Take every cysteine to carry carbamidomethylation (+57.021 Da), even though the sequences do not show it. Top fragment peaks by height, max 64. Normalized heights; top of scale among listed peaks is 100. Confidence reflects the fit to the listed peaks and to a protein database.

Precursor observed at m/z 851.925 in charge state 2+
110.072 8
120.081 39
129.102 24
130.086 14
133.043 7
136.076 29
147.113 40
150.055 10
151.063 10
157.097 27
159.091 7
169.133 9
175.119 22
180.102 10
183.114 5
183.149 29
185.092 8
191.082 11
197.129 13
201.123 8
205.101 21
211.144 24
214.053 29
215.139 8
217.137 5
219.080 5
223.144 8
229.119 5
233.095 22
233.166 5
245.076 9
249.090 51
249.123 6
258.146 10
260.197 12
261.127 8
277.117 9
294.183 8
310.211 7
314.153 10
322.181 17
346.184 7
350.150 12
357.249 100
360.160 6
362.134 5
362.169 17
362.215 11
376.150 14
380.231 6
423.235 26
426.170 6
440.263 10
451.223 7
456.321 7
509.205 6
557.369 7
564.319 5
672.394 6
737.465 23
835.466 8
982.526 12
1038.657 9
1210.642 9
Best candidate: TMLM(+15.99)DLFYDTVPIK
How sure: 55%
Other contenders: TM(+15.99)LMDLFYDTVPIK, 45%
Localization is not certain.
Measured neutral mass: 1701.835 Da
Assignments, assuming the first: y1 at 147.113; y2 at 260.197; y3 at 357.249; y4 at 456.321; y5 at 557.369; y6 at 672.394; y7 at 835.466; y8 at 982.526; y10 at 1210.642; b2 at 233.095; b3 at 346.184; y1-H2O at 129.102; y1-NH3 at 130.086; a2 at 205.101; internal VPI at 310.211; internal FYD at 426.170; imm F at 120.081; imm Y at 136.076

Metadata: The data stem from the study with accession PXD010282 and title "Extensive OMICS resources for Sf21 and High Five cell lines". Organisms in this study: Spodoptera frugiperda and Trichoplusia ni. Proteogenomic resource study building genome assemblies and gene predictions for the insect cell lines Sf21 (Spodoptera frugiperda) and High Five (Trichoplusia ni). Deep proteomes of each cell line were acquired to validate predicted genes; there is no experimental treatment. Recorded for this sample: strain: Sf21; material: cells; extract: tryptic peptides, high pH reversed-phase prefractionated; method: MaxQuant Andromeda peak list, HCD FTMS. enzyme=trypsin. Where isotope peaks gave a fragment's charge, it was converted to its singly charged m/z.